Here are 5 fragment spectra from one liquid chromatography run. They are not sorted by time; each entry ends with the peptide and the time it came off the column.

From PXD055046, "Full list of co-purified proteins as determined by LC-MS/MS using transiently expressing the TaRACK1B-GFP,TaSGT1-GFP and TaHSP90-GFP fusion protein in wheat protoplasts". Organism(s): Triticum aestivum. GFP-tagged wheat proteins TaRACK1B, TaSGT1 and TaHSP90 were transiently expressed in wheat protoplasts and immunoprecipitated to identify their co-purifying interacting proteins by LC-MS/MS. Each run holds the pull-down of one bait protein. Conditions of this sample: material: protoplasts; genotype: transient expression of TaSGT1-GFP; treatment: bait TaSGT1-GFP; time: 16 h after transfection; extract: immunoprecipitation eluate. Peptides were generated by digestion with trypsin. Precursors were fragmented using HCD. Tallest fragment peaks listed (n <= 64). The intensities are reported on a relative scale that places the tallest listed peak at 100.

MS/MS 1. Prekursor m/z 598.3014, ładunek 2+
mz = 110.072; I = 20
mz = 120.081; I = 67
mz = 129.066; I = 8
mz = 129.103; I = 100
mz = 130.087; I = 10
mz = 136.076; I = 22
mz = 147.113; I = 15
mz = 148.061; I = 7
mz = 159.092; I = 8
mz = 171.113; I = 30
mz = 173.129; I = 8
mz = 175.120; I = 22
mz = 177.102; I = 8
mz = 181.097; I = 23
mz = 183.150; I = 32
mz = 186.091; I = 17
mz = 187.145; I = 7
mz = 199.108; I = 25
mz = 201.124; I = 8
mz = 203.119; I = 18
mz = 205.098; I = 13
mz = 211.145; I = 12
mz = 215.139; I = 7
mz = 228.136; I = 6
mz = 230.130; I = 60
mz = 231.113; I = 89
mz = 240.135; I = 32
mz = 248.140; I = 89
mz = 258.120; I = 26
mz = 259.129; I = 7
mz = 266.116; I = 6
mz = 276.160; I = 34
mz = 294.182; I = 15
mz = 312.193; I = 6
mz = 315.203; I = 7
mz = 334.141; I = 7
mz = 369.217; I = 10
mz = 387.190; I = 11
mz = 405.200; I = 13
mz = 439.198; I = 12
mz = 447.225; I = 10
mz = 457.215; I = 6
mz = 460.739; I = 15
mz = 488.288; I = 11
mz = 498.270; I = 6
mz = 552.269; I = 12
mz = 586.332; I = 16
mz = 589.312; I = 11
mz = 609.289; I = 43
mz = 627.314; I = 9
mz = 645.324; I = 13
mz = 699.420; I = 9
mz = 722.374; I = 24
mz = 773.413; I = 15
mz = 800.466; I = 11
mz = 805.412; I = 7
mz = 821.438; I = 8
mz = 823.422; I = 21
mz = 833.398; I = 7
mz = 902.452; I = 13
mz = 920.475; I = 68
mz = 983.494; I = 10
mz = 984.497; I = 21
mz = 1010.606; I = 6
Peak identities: 148.061: y(1) +E, 276.160: y(2) +K, 405.200: y(3) +E, 552.269: y(4) +F, 609.289: y(5) +G, 722.374: y(6) +I, 823.422: y(7) +T, 920.475: y(8) +P, 460.739: y(8)++, 259.129: y(2)-NH3, 387.190: y(3)-H2O, 805.412: y(7)-H2O, 627.314: b(6)-NH3, 902.452: b(8)-H2O, 248.140: a(2), 294.182: int(PTI-H2O), 312.193: int(PTI), 334.141: int(GFE), 369.217: int(PTIG), 447.225: int(IGFE), 645.324: int(PTIGFE), 120.081: immonium F
Peptide: QFPTIGFEKE
Conf.: 99%
Retention time: 43.7 min

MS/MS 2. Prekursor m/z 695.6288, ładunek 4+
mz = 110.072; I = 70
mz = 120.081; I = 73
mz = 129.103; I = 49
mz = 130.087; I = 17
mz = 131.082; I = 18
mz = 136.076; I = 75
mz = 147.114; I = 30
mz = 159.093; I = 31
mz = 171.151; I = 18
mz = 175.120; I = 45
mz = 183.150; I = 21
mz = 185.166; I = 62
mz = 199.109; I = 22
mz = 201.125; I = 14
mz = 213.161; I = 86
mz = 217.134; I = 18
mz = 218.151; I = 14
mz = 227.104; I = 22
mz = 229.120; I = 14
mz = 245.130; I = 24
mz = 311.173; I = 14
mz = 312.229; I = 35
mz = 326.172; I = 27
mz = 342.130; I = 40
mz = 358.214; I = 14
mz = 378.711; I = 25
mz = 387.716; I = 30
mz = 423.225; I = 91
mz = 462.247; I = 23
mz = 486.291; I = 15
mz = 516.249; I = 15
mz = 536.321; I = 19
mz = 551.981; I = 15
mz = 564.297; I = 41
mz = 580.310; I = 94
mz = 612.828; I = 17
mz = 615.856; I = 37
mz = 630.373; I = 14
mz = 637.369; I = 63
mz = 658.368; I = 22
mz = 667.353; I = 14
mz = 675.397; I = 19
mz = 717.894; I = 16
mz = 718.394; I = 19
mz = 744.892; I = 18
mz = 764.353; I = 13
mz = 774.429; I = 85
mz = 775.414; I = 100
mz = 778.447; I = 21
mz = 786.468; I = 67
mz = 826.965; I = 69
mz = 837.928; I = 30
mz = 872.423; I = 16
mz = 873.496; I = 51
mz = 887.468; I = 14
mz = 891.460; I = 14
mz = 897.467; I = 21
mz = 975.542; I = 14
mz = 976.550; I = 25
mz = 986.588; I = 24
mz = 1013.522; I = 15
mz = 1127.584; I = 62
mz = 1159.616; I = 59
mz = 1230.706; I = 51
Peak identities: 175.120: y(1) +R, 536.321: y(4) +FTI, 637.369: y(5) +T, 774.429: y(6) +H, 387.716: y(6)++, 873.496: y(7) +V, 986.588: y(8) +L, 1230.706: y(10) +PF, 615.856: y(10)++, 778.447: y(13)++ +PLD, 826.965: y(14)++ +P, 462.247: b(4), 658.368: b(6) +PV, 786.468: b(7) +K, 1127.584: b(10) +PED, 564.297: b(10)++, 612.828: b(11)++ +P, 717.894: b(13)++ +PL, 775.414: b(14)++ +D, 897.467: b(16)++ +PF, 378.711: y(6)-H2O++, 131.082: a(2), 630.373: a(6), 185.166: int(LV-CO), 199.109: int(PE-CO), 201.125: int(LD-CO), 213.161: int(LV), 217.134: int(PF-CO), 227.104: int(PE), 229.120: int(LD), 245.130: int(PF), 326.172: int(PLD), 342.130: int(PED), 358.214: int(PFL), 423.225: int(DPPL), 110.072: immonium H, 120.081: immonium F, 718.394: b(13)++ isotope
Peptide: SAFRPVKPEDPPLDPFLVHTFTIR
Conf.: 99%
Retention time: 54.0 min

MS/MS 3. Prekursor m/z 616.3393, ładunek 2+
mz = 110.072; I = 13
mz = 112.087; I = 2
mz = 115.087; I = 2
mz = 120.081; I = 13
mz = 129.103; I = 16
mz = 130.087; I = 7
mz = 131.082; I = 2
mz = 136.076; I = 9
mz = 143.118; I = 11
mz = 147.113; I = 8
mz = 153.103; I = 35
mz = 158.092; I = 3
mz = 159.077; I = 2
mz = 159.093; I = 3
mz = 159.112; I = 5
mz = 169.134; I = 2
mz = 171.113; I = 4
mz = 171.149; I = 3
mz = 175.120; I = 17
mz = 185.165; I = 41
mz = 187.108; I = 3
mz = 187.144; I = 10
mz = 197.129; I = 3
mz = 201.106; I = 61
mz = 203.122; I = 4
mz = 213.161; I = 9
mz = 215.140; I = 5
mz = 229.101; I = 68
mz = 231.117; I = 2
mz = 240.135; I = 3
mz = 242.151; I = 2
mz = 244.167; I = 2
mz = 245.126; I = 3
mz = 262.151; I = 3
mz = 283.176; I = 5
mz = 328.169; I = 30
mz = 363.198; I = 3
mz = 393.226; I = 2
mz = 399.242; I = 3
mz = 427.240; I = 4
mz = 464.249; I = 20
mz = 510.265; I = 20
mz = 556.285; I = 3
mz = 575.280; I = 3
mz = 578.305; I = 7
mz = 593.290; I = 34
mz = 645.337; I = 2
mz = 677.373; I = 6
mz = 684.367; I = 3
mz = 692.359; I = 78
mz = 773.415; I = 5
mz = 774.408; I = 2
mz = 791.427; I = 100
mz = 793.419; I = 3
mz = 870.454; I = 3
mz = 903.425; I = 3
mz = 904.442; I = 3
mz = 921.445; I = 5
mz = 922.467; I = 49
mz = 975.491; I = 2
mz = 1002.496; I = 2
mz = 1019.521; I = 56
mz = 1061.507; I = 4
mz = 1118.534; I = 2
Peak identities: 175.120: y(1) +R, 262.151: y(2) +S, 363.198: y(3) +T, 464.249: y(4) +T, 593.290: y(5) +E, 692.359: y(6) +V, 791.427: y(7) +V, 922.467: y(8) +M, 1019.521: y(9) +P, 510.265: y(9)++, 213.161: b(2) +LV, 158.092: y(1)-NH3, 245.126: y(2)-NH3, 575.280: y(5)-H2O, 773.415: y(7)-H2O, 774.408: y(7)-NH3, 1002.496: y(9)-NH3, 185.165: a(2), 169.134: int(VP-CO), 197.129: int(VP), 201.106: int(PM-CO), 203.122: int(MV-CO), 229.101: int(PM), 231.117: int(MV), 328.169: int(VPM), 427.240: int(VPMV), 556.285: int(PMVVE), 112.087: immonium R-NH3
Peptide: LVPMVVETTSR
Conf.: 99%
Retention time: 37.4 min

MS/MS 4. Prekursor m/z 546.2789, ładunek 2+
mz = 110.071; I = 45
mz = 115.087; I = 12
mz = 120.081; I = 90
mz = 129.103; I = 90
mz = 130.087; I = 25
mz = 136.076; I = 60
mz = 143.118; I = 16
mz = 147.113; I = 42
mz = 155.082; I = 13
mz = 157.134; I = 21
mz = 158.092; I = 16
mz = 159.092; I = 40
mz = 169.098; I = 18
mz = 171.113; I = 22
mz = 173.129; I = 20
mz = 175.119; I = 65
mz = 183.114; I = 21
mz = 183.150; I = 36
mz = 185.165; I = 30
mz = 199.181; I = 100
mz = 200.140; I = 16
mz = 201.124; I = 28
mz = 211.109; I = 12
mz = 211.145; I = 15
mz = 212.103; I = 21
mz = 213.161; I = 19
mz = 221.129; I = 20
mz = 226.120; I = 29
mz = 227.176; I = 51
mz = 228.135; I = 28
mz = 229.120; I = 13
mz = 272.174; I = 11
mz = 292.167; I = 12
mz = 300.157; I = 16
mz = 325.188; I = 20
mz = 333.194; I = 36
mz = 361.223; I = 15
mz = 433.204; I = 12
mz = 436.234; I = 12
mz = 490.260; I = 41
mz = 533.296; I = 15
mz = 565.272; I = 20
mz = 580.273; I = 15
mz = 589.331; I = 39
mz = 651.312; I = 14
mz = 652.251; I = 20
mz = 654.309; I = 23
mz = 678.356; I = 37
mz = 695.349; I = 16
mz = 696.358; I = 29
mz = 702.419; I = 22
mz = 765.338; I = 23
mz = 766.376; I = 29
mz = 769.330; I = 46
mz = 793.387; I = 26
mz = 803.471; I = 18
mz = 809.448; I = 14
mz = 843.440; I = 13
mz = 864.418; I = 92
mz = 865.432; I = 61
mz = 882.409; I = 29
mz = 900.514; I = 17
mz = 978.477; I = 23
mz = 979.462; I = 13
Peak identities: 175.119: y(1) +R, 436.234: y(3) +NF, 565.272: y(4) +E, 678.356: y(5) +L, 793.387: y(6) +D, 864.418: y(7) +A, 978.477: y(8) +N, 228.135: b(2) +LN, 158.092: y(1)-NH3, 211.109: b(2)-NH3, 200.140: a(2), 300.157: int(ADL), 120.081: immonium F
Peptide: LNADLENFR
Conf.: 99%
Retention time: 35.1 min

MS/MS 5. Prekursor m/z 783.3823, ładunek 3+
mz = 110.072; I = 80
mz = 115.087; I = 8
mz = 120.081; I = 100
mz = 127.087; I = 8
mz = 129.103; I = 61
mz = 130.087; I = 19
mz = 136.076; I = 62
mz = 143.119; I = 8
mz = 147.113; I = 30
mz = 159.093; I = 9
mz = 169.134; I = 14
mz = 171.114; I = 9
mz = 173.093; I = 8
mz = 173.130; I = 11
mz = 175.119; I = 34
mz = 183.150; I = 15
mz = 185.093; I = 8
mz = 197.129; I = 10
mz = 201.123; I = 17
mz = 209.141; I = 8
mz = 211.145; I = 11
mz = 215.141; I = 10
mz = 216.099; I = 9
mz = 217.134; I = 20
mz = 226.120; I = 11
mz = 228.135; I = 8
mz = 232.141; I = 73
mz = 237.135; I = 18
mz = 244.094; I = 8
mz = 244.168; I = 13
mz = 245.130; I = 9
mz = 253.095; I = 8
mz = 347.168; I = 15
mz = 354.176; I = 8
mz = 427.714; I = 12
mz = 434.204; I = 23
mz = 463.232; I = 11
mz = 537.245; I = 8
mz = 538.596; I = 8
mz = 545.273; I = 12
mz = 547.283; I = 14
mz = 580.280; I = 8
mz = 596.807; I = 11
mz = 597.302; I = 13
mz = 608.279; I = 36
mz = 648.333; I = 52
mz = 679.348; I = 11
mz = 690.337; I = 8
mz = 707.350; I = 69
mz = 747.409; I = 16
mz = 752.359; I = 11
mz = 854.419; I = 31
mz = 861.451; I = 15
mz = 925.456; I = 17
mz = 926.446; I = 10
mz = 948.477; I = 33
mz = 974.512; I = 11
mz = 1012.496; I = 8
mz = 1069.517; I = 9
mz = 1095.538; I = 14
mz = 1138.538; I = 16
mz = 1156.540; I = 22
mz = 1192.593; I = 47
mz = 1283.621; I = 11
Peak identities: 175.119: y(1) +R, 232.141: y(2) +G, 347.168: y(3) +N(deam), 434.204: y(4) +S, 547.283: y(5) +L, 648.333: y(6) +T, 747.409: y(7) +V, 861.451: y(8) +N, 948.477: y(9) +S, 1095.538: y(10) +F, 1192.593: y(11) +P, 596.807: y(11)++, 237.135: b(2) +HV, 537.245: b(5) +GEN, 608.279: b(6) +A, 707.350: b(7) +V, 354.176: b(7)++, 854.419: b(8) +F, 427.714: b(8)++, 925.456: b(9) +A, 463.232: b(9)++, 1012.496: b(10) +S, 1069.517: b(11) +G, 1156.540: b(12) +S, 1138.538: b(12)-H2O, 209.141: a(2), 143.119: int(AV-CO), 171.114: int(AV), 173.130: int(VT-CO), 185.093: int(SP), 197.129: int(TL-H2O), 201.123: int(VT), 215.141: int(TL), 216.099: int(ASG), 217.134: int(PF-CO), 244.094: int(EN), 245.130: int(PF), 545.273: int(PFSNV), 110.072: immonium H, 120.081: immonium F
Peptide: HVGENAVFASGSPFSNVTLSN(deam)GR
Conf.: 99%
Retention time: 49.1 min